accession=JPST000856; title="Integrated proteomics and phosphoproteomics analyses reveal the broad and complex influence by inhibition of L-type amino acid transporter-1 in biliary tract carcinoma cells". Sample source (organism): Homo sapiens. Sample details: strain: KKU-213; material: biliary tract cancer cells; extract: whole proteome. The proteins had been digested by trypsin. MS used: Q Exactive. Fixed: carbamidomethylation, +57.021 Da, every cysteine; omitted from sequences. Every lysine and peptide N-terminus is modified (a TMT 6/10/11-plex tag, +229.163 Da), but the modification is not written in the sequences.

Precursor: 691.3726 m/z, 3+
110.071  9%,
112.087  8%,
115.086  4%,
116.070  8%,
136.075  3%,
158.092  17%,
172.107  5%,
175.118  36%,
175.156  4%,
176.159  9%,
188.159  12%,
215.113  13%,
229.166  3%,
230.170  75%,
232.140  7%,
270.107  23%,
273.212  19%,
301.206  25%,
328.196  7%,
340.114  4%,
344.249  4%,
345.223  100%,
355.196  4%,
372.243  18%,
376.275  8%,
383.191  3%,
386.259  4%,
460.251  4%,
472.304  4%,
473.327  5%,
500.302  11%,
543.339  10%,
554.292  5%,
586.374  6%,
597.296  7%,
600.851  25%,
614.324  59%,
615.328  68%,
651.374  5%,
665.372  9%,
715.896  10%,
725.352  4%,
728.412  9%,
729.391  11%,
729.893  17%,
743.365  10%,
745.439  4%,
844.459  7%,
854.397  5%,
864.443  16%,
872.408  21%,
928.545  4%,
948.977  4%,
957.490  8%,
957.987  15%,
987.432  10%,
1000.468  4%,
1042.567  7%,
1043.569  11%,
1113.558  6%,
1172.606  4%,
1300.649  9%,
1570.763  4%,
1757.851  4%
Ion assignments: 112.087 imm. R-NH3; 158.092 y1-NH3+; 175.118 y1+; 215.113 y2-NH3+; 230.170 intact tag; 232.140 y2+; 270.107 internal PGD; 273.212 a1+; 301.206 b1+; 328.196 y3-NH3+; 344.249 a2+; 345.223 y3+; 372.243 b2+; 383.191 internal PGDL; 460.251 y4+; 472.304 a3+; 500.302 b3+; 543.339 b6++; 586.374 internal DIK; 597.296 y6-NH3+; 600.851 b7++; 614.324 y6+; 615.328 b4+; 665.372 b8++; 725.352 y7-H2O+; 728.412 b5+; 729.391 y11++; 729.893 b9++; 743.365 y7+; 854.397 y8-H2O+; 864.443 b12++; 872.408 y8+; 987.432 y9+
ID: AAQDIKDEEPGDLGR
Assignment confidence: 0.99
Elemental formula: C82[13C]8H148N22[15N]2O31
Theoretical neutral mass: 2071.0951 Da
Error: +0.4 ppm
Explained intensity: 78%
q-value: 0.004
Protein: Death-inducer obliterator 1 (DIDO1, Q9BTC0)
Residues: 242-256
Precursor neutral mass: 2071.096 Da
Stretches of unproven order: P10-G11